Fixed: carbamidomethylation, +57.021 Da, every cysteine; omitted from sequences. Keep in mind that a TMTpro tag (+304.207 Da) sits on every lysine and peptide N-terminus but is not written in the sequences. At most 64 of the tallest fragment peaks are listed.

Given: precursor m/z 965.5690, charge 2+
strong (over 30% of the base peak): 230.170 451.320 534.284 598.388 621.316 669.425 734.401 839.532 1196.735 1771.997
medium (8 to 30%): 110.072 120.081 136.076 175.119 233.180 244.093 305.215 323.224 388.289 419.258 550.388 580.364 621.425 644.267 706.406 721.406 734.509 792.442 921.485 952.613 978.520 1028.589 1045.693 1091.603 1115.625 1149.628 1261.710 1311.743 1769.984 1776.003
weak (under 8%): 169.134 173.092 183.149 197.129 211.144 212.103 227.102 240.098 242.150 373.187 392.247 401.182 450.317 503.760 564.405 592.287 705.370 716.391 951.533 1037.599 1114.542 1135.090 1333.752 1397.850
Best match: NDSLPFLGLAFK (prob. 99%)
Modifications: only the fixed ones; Precursor error: +0.7 ppm; Matched intensity: 54%; Cleavages seen: 9 of 11
Assigned peaks: 120.081 (immonium F), 183.149 (int LP-CO), 211.144 (int LP), 242.150 (int GLA), 305.215 (tag ion), 419.258 (b1), 451.320 (y1), 534.284 (b2), 598.388 (y2), 621.316 (b3), 669.425 (y3), 706.406 (a4), 716.391 (b4-H2O), 734.401 (b4), 839.532 (y5), 952.613 (y6), 978.520 (b6), 1091.603 (b7), 1196.735 (y8), 1261.710 (b9)

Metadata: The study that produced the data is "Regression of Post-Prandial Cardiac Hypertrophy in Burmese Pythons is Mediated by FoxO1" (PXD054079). Derived from Python bivittatus. Proteolytic enzyme: trypsin. MS/MS acquired on Q Exactive HF-X. Fragments with a clear isotope pattern were recalculated as singly charged ions.